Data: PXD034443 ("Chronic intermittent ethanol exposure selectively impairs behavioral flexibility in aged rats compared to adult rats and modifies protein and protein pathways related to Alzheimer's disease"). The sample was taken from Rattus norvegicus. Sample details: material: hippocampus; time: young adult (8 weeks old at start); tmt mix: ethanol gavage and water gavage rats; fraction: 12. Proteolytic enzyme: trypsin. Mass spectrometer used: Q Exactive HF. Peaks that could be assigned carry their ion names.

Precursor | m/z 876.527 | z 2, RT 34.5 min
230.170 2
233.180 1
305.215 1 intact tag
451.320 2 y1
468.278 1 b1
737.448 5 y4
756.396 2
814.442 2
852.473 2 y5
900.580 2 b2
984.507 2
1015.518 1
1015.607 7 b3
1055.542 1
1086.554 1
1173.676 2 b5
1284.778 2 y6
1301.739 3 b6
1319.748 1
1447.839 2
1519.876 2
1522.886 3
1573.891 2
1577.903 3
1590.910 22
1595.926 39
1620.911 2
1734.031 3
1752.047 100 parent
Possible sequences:
1. [+304.2071]-YK[+304.2071]DSAQK[+304.2071] (good)
Bonds covered: 5 of 6; Measured neutral mass: 1751.039 Da